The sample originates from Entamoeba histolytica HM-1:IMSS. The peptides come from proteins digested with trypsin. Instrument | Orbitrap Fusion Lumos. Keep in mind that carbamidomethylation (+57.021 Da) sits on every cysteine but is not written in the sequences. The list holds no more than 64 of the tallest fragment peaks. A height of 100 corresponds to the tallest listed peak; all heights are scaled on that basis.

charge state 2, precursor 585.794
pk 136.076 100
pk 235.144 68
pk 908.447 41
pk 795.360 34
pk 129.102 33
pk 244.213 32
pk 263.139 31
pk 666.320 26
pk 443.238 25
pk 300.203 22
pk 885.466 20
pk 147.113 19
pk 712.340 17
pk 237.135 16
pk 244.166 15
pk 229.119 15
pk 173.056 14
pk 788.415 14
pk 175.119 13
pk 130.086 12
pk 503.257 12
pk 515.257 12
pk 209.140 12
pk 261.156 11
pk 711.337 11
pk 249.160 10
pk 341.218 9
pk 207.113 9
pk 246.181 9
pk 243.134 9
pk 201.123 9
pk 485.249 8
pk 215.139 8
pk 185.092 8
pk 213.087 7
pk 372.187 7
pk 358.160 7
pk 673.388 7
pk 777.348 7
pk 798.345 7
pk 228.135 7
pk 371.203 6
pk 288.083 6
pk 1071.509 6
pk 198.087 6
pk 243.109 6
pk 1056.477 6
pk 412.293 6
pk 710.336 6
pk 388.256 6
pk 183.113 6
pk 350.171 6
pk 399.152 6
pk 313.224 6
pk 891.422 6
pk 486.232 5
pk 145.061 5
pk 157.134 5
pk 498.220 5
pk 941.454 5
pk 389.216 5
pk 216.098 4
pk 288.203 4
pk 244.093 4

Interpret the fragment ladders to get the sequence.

With a charge of 2+, the precursor at m/z 585.794 amounts to 1169.573 Da as a neutral molecule.

From a start of water plus a proton (19.018), the y ions read from the C-terminal end:
y1 147.113: +128.095 = K
y2 261.156: +114.043 = N
y3 389.216: +128.060 = Q
y4 503.257: +114.041 = N
y5 666.320: +163.063 = Y
y6 795.360: +129.040 = E
y7 908.447: +113.087 = L/I
y8 1071.509: +163.062 = Y
Gap from the last y ion to MH+: 99.07 = V

The peptide VYIEYNQNK is the match, with a theoretical mass of 1169.572 Da. Telling L from I takes more than these masses.

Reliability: 0.99
Peak assignments:
147.113  y(1)
261.156  y(2)
389.216  y(3)
503.257  y(4)
666.320  y(5)
795.360  y(6)
908.447  y(7)
1071.509  y(8)
263.139  b(2)
129.102  y(1)-H2O
130.086  y(1)-NH3
371.203  y(3)-H2O
372.187  y(3)-NH3
485.249  y(4)-H2O
486.232  y(4)-NH3
777.348  y(6)-H2O
891.422  y(7)-NH3
235.144  a(2)
215.139  int IE-CO
243.109  int NQ
243.134  int IE
136.076  imm Y
Likely also present: DGDPDADVLQK (2+, m/z 586.78): b(2) 173.056, b(3) 288.083, y(3) 388.256, y(6) 673.388, y(7) 788.415, y(8) 885.466